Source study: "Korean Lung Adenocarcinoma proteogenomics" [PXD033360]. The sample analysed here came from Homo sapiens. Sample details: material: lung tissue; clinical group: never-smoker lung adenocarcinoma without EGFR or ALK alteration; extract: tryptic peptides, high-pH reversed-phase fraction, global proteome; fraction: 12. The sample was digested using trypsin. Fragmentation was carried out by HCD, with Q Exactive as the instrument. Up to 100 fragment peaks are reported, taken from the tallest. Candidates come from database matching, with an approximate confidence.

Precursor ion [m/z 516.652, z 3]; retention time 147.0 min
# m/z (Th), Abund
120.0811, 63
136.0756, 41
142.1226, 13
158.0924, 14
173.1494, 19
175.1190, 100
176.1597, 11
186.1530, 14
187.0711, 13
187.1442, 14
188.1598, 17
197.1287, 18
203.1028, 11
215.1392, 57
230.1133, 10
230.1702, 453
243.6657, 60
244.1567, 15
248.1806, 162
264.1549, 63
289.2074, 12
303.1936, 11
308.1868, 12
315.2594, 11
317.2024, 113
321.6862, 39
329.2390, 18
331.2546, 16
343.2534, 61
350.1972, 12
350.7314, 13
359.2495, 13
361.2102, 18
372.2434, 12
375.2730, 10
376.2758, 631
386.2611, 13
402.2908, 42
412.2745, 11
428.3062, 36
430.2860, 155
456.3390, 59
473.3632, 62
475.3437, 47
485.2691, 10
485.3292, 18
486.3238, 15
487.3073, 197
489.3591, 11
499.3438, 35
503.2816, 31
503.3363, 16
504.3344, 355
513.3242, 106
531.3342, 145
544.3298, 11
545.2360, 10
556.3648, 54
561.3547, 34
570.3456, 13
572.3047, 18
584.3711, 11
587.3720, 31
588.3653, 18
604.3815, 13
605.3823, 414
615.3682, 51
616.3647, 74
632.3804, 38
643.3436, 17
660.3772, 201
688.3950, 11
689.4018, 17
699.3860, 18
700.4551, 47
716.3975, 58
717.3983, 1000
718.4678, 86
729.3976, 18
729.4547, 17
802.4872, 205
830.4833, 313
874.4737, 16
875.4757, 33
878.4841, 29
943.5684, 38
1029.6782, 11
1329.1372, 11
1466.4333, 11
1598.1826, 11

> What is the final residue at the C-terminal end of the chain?
Lysine, K.

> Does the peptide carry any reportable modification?
Yes, the peptide is modified: a TMT 6/10/11-plex tag on the N-terminus and a TMT 6/10/11-plex tag on K10.

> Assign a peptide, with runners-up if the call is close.
1) (+229.16)-SITEGLLTQK(+229.16): 0.99

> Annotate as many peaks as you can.
y1 = 376.28, y2 = 504.33, y3 = 605.38, y3 2+ = 303.19, y4 = 718.47, b1 = 317.20, b2 = 430.29, b3 = 531.33, b4 = 660.38, b5 = 717.40, b6 = 830.48, b7 = 943.57, y1-NH3 = 359.25, y2-H2O = 486.32, y2-NH3 = 487.31, y2-NH3 2+ = 244.16, y3-H2O = 587.37, y4-H2O = 700.46, y4-H2O 2+ = 350.73, b2-H2O = 412.27, b3-H2O = 513.32, b5-H2O = 699.39, a1 = 289.21, a2 = 402.29, a3 = 503.34, a4 = 632.38, a5 = 689.40, a6 = 802.49, int. EG = 187.07, int. IT-CO = 187.14, int. IT-H2O = 197.13, int. IT = 215.14, int. TQ = 230.11, cleaved tag = 230.17

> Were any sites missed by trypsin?
No missed cleavages.